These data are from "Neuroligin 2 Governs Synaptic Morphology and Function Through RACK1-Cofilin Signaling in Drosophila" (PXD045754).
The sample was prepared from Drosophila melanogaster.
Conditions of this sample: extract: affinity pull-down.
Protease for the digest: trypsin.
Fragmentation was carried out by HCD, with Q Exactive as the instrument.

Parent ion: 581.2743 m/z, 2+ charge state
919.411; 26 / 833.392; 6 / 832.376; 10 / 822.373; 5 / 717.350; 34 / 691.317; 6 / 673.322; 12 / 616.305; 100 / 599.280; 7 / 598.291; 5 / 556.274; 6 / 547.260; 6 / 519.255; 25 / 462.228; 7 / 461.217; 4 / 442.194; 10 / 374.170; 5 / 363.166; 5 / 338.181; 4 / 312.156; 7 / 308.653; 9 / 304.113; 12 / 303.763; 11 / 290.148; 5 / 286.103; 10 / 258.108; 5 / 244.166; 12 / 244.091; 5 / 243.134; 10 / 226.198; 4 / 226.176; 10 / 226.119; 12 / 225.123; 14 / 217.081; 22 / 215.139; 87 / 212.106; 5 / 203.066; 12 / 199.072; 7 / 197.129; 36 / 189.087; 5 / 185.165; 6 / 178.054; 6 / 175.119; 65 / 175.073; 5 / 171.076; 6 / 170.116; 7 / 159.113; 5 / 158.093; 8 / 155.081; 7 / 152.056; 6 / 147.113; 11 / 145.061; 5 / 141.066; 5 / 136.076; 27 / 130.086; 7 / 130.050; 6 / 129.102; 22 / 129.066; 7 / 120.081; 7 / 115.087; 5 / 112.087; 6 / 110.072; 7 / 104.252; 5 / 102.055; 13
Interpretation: ELSDTPGATDR - 99%
Elemental formula: C46H76N14O21
Mass error: +2.7 ppm
Matched intensity: 66%
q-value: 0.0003
Observed mass: 1160.534 Da
Fragment matches: 102.055 (a1), 112.087 (immonium R-17), 129.066 (GA internal), 155.081 (PG internal), 158.093 (y1-17), 175.073 (SD-28 internal), 175.119 (y1), 189.087 (DT-28 internal), 199.072 (DT-18 internal), 203.066 (SD internal), 215.139 (a2), 217.081 (DT internal), 225.123 (b2-18), 226.119 (PGA internal), 243.134 (b2), 286.103 (SDT-18 internal), 290.148 (y2), 304.113 (SDT internal), 308.653 (y6^2), 312.156 (b3-18), 374.170 (y3-17), 442.194 (PGATD internal), 462.228 (y4), 519.255 (y5), 598.291 (y6-18), 599.280 (y6-17), 616.305 (y6), 717.350 (y7), 832.376 (y8), 919.411 (y9)